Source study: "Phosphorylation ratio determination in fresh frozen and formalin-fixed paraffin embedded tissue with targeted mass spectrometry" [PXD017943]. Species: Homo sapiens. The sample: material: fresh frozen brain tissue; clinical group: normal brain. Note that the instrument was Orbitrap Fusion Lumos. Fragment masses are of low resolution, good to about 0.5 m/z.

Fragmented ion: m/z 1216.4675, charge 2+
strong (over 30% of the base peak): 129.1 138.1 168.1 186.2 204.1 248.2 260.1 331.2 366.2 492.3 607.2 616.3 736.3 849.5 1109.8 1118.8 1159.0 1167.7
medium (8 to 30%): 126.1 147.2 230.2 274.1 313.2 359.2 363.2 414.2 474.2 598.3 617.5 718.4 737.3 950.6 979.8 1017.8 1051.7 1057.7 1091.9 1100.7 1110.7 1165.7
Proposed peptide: SDGVKES[Phospho]S[Phospho]ESTNTTIEDEDTK, 0.30; else SDGVKESS[Phospho]ES[Phospho]TNTTIEDEDTK, 0.20; else SDGVKES[Phospho]SES[Phospho]TNTTIEDEDTK, 0.15; else SDGVKESS[Phospho]EST[Phospho]NTTIEDEDTK, 0.10
The site of the modification is ambiguous.
Measured neutral mass: 2430.920 Da
Assigned peaks for the leading candidate: 147.2: y1; 248.2: y2; 363.2: y3; 492.3: y4; 607.2: y5; 736.3: y6; 849.5: y7; 950.6: y8; 1051.7: y9; 1165.7: y10; 260.1: b3; 359.2: b4; 616.3: b6; 129.1: y1-H2O; 230.2: y2-H2O; 474.2: y4-H2O; 718.4: y6-H2O; 598.3: b6-H2O; 331.2: a4; 1167.7: precursor-H3PO4++; 617.5: b6 isotope; 737.3: y6 isotope